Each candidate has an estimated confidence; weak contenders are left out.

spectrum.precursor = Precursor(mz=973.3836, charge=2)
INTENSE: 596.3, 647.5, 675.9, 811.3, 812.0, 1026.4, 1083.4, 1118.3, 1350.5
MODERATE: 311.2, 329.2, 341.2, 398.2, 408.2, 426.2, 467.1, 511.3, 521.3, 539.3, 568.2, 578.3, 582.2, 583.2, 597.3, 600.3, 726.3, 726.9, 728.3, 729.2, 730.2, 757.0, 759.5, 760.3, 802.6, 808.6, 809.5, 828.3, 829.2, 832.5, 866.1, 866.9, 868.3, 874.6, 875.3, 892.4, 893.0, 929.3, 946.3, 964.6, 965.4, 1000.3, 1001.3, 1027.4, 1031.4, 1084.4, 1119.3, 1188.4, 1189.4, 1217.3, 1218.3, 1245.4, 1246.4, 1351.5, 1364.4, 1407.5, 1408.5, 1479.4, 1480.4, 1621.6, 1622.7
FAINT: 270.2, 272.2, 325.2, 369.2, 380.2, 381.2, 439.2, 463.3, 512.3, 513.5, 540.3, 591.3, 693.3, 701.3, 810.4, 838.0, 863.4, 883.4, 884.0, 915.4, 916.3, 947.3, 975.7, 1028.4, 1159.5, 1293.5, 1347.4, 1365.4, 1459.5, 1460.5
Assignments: y2 = 270.2 | y3 = 398.2 | y5 = 600.3 | y7 = 875.3 | y8 = 946.3 | y10 = 1118.3 | y11 = 1217.3 | y12 = 1364.4 | y13 = 1479.4 | b4 = 467.1 | b5 = 582.2 | b6 = 729.2 | b7 = 828.3 | b9 = 1000.3 | y3-H2O = 380.2 | y8-NH3 = 929.3 | a4 = 439.2 | a6 = 701.3 | parent-H2O^2+ = 964.6 | b5 isotope = 583.2 | b6 isotope = 730.2 | b7 isotope = 829.2 | y8 isotope = 947.3 | b9 isotope = 1001.3 | y10 isotope = 1119.3 | y11 isotope = 1218.3 | y12 isotope = 1365.4 | y13 isotope = 1480.4
What it could be: {"DVDHDFVGDAC[+57.0215]DSDQDK[+8.0142]": "confident, 99%"}
Formula: C71[13C]6H112N20[15N]2O35S | Theoretical neutral mass: 1944.7523 Da | Error: +0.2 ppm | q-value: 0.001 | Source protein: Cartilage oligomeric matrix protein (COMP, A0A8D2BJ94) | Protein positions: 419-435 | Neutral mass: 1944.753 Da | Order not shown by the fragments: D1-H4, G8-D9, C11-D12, S13-D14, D16-K17

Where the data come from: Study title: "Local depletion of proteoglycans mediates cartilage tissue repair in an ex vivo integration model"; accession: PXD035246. The sample analysed here came from Sus scrofa domesticus. The sample: material: articular cartilage explant; medium: SILAC DMEM with 10% dialyzed FBS, heavy arginine and lysine. Digest: trypsin. Instrument: Orbitrap Fusion Lumos, HCD. MS2 resolution: low (0.5 m/z tolerance).